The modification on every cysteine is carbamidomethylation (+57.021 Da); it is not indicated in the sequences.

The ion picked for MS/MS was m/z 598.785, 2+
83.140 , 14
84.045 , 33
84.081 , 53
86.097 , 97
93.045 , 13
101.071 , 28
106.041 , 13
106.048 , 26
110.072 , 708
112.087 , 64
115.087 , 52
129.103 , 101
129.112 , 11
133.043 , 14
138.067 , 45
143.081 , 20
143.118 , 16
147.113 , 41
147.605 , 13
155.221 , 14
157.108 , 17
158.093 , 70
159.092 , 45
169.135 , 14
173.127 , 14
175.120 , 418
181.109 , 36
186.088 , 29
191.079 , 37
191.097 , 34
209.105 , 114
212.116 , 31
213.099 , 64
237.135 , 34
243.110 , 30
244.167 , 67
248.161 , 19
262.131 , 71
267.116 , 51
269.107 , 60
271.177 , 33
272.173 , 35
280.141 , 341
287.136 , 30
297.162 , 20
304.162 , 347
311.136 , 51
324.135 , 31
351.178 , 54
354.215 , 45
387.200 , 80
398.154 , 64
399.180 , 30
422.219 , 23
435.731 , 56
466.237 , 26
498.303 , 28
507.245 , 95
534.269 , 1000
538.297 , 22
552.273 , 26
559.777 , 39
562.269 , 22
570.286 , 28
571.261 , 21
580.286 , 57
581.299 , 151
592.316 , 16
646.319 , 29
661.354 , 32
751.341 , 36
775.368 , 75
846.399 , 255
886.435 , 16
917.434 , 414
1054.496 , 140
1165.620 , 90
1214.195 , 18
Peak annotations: {"y(1)": 175.120, "y(2)": 304.162, "y(5)": 646.319, "y(6)": 775.368, "y(7)": 846.399, "y(8)": 917.434, "y(9)": 1054.496, "b(2)": 143.081, "b(3)": 280.141, "b(4)": 351.178, "b(5)": 422.219, "y(1)-18": 157.108, "y(1)-17": 158.093, "y(2)-17": 287.136, "b(3)-18": 262.131, "a(2)": 115.087, "internal AH-28": 181.109, "internal AH": 209.105, "Imm-E-18": 84.045, "Imm-L/I": 86.097, "Imm-H": 110.072, "Imm-R-17": 112.087}
Assignment: AAHAAENLDER
ID confidence: 99%
Not ruled out: nothing close
Modified residues: none
Elemental formula: C48H77N17O19
Share of listed intensity explained: 52%
Backbone bonds with an ion: 7 of 10
Protein match: Large ribosomal subunit assembly factor BipA (typA, A0ABY3Z130)
Location: 35-45
Species: Streptomyces rimosus
Order taken from the database: N7-D9

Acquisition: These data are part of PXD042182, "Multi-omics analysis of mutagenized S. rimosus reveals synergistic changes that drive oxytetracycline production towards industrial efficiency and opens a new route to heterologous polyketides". Source species: Streptomyces rimosus subsp. rimosus. Sample details: material: cells. The protease here was trypsin. Tandem mass spectra were obtained on Q Exactive HF. Fragment peaks have been charge-reduced to 1+ wherever their charge could be determined.